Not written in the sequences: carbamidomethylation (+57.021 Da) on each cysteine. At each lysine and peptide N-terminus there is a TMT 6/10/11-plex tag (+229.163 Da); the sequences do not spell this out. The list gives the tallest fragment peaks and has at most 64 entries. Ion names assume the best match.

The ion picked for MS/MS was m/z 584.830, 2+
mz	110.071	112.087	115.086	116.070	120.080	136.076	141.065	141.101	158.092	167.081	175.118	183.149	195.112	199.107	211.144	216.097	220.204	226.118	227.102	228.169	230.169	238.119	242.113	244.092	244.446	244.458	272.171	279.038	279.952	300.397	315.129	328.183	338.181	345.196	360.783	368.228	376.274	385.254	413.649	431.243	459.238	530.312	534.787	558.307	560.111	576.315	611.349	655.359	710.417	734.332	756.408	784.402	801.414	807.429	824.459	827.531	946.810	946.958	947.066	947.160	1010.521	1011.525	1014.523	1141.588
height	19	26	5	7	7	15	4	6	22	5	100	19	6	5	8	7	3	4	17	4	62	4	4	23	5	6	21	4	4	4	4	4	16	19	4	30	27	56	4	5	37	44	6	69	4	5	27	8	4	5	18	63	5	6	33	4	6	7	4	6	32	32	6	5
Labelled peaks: [(175.118, "y1 +R"), (385.254, "y3 +PI"), (611.349, "y5 +PE"), (710.417, "y6 +V"), (824.459, "y7 +N"), (345.196, "b1 +D"), (459.238, "b2 +N"), (558.307, "b3 +V"), (655.359, "b4 +P"), (784.402, "b5 +E"), (158.092, "y1-NH3"), (368.228, "y3-NH3"), (807.429, "y7-NH3"), (431.243, "a2"), (530.312, "a3"), (756.408, "a5"), (576.315, "precursor-NH3++"), (183.149, "int. PI-CO"), (199.107, "int. PE-CO"), (211.144, "int. PI"), (227.102, "int. PE"), (112.087, "imm R-NH3"), (230.169, "intact tag")]
ID: DNVPEPIR
Reliability: 99%
Competing matches: none close
Calculated monoisotopic mass: 1167.6451 Da | Taxon: Chlamydomonas reinhardtii | Observed mass: 1167.645 Da | Order not fixed by the main ion series: P6-I7

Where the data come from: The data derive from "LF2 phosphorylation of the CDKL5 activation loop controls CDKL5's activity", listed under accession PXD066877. The origin of the sample is Chlamydomonas reinhardtii. Enzyme: trypsin. MS/MS fragmentation: HCD.